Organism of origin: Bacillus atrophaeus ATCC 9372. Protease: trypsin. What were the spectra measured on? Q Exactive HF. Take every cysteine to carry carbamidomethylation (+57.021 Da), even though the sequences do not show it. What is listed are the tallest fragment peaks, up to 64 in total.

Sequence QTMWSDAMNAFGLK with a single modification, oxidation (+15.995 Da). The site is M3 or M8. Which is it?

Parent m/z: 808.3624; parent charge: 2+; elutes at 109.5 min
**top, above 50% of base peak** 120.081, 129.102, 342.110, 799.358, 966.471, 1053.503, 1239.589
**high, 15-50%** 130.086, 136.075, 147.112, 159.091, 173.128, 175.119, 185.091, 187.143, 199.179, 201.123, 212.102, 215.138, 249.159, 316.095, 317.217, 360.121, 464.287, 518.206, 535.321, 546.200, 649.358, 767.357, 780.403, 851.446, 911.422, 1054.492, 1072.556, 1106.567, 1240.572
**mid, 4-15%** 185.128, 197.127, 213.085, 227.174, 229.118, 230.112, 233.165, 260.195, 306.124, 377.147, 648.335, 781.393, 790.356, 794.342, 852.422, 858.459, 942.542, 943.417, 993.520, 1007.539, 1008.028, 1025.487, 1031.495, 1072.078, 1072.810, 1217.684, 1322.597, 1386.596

Evidence: y_9 at 966.471, y_10 at 1053.503 and y_11 at 1239.589. Fits M3. Does not fit M8. Position of the modification: M3. Written out: QTM[Oxidation]WSDAMNAFGLK.

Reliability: 99%
Labelled peaks:
147.112 y_1
260.195 y_2
317.217 y_3
464.287 y_4
535.321 y_5
649.358 y_6
780.403 y_7
851.446 y_8
966.471 y_9
1053.503 y_10
1239.589 y_11
1386.596 y_12
230.112 b_2
377.147 b_3
129.102 y_1-H2O
130.086 y_1-NH3
212.102 b_2-H2O
213.085 b_2-NH3
360.121 b_3-NH3
546.200 b_4-NH3
799.358 precursor-H2O²⁺
120.081 imm F
159.091 imm W